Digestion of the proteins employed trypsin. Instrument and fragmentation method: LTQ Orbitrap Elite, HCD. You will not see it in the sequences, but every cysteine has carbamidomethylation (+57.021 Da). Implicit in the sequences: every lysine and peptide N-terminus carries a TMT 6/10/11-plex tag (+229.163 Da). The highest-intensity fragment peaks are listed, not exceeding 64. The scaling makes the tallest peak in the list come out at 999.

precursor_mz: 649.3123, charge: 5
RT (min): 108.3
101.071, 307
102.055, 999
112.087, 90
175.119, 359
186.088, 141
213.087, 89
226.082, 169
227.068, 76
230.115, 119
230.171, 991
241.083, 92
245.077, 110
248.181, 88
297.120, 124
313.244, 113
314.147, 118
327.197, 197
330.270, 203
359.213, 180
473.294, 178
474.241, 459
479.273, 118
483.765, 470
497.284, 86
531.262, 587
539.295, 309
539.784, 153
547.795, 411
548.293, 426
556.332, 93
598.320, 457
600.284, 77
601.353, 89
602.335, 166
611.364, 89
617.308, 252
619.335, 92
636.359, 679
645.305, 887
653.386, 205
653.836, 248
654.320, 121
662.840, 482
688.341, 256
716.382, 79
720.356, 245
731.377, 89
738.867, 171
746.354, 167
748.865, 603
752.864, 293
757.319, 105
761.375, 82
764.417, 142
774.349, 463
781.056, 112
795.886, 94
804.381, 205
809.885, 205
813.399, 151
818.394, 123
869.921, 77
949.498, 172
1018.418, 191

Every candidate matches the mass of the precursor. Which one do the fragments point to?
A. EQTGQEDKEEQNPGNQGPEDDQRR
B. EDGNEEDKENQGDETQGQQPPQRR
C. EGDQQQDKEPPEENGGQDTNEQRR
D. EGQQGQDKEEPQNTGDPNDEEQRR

B, peptide EDGNEEDKENQGDETQGQQPPQRR.

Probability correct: 99%
Peak assignments:
175.119  y1
556.332  y4
653.386  y5
327.197  y5^2
483.765  y8^2
547.795  y9^2
598.320  y10^2
662.840  y11^2
720.356  y12^2
748.865  y13^2
869.921  y15^2
359.213  b1
474.241  b2
531.262  b3
645.305  b4
774.349  b5
1018.418  b7
688.341  b8^2
752.864  b9^2
809.885  b10^2
636.359  y5-17
764.417  y6-17
949.498  y8-17
653.836  y11-18^2
804.381  y14-17^2
757.319  b5-17
617.308  a4
746.354  a5
186.088  int. QG
227.068  int. ED-18
230.115  int. TQ
245.077  int. ED
314.147  int. QGQ
473.294  int. DK
479.273  int. PPQR
601.353  int. KEN
602.335  int. EDK
716.382  int. DKEN
731.377  int. EEDK
101.071  immonium Q
102.055  immonium E
112.087  immonium R-17
230.171  cleaved tag
548.293  y9^2+i